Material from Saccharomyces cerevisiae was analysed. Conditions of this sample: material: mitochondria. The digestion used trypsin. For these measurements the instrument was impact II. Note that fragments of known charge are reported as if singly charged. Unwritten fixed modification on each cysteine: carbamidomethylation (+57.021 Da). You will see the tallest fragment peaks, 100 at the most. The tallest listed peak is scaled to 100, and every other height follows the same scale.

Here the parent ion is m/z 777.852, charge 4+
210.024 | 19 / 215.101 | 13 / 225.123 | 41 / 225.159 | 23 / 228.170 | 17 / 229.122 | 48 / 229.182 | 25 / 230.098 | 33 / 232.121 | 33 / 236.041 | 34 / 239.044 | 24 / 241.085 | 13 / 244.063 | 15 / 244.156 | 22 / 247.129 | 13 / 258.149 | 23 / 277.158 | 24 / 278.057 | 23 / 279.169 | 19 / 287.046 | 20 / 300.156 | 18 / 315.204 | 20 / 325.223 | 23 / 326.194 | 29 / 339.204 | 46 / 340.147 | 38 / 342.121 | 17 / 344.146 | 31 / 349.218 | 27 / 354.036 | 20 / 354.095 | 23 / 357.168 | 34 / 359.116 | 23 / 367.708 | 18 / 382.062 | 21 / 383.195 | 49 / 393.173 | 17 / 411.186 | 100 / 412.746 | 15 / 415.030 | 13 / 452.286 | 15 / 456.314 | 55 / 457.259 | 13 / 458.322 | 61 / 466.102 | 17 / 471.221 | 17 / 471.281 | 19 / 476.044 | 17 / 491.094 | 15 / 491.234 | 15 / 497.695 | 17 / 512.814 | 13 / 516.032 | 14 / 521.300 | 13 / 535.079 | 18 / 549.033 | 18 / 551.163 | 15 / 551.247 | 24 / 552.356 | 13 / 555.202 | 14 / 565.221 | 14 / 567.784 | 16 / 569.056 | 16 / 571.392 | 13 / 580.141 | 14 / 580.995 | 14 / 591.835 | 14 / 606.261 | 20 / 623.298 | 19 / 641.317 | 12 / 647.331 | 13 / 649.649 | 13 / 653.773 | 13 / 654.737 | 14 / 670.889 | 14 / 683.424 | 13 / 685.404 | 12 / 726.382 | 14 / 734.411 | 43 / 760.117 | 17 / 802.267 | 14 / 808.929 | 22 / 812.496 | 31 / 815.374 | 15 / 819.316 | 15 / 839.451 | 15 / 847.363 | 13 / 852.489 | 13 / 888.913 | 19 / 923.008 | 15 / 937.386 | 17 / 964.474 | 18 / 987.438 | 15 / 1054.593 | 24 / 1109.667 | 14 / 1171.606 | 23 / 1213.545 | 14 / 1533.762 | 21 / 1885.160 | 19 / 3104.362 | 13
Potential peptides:
#1 VEATEEESEELDDIQEGEDINPTEFLK - possible, 60%
Measured neutral mass: 3107.379 Da
Ions assigned:
734.41  y6
367.71  y6^2
229.12  b2
300.16  b3
623.30  y11-NH3^2
383.20  b4-H2O